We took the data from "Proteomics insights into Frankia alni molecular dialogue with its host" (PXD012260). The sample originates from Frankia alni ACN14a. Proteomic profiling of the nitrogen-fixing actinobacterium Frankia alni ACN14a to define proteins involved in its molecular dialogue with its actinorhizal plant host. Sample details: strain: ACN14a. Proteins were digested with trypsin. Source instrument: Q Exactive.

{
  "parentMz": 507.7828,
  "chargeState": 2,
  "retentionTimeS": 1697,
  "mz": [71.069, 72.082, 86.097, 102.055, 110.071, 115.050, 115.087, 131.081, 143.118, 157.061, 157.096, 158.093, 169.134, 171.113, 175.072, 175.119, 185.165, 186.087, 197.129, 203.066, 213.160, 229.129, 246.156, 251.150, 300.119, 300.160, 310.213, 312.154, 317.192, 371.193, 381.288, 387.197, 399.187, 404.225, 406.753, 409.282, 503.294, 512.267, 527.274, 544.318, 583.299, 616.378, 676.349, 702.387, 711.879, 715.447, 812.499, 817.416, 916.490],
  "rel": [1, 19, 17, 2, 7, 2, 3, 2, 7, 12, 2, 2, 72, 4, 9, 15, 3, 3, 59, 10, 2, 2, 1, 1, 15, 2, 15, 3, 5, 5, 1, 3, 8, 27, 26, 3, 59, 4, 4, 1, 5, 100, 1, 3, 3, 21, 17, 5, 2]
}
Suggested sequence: SDPVIVSAAR [0.99]
Modified residues: none; Elemental formula: C43H75N13O15; Theoretical neutral mass: 1013.5506 Da; Precursor error: +0.5 ppm; Share of listed intensity explained: 88%; Backbone bonds with an ion: 8 of 9; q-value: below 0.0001; Protein match: Probable acetyl-CoA acetyltransferase (FRAAL3973, Q0RIQ2); Residues: 2-11; Organism: Frankia alni; Neutral mass: 1013.551 Da
Peaks accounted for: immonium V 72.082, immonium L/I 86.097, y1-NH3+ 158.093, int. PV-CO 169.134, a2+ 175.072, y1+ 175.119, int. VI-CO 185.165, int. PV 197.129, b2+ 203.066, int. VI 213.160, y2-NH3+ 229.129, y2+ 246.156, b3+ 300.119, int. PVI 310.213, int. DPV 312.154, y3+ 317.192, a4+ 371.193, y4-NH3+ 387.197, b4+ 399.187, y4+ 404.225, y8++ 406.753, int. PVIV 409.282, y5+ 503.294, b5+ 512.267, y6+ 616.378, y7+ 715.447, y8+ 812.499